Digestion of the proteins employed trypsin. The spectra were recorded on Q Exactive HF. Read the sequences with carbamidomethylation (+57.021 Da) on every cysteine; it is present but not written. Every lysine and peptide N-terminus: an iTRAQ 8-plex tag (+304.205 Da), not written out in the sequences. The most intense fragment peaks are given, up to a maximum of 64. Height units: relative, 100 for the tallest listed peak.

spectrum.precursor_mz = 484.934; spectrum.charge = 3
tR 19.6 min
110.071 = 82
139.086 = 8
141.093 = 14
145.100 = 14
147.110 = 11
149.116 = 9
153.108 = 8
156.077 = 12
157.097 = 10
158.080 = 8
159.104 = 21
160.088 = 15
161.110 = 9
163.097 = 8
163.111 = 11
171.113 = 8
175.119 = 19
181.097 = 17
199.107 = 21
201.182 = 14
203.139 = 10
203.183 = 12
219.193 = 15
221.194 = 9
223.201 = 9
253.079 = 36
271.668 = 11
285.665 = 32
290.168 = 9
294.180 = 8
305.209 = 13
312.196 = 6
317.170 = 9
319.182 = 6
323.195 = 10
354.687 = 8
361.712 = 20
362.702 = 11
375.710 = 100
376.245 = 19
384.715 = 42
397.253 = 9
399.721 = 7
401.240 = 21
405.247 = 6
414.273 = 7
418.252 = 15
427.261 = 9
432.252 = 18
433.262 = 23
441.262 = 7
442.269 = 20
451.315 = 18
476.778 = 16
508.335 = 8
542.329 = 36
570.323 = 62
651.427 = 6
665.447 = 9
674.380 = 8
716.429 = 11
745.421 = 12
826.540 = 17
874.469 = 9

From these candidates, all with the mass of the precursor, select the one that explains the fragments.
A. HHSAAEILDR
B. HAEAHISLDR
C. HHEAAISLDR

Choose C, HHEAAISLDR.

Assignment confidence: firm, 98%
Peak labels:
110.071 H immonium
442.269 b1
175.119 y1
745.421 y7
290.168 b2²⁺
874.469 y8
354.687 b3²⁺
674.380 y6
414.273 a1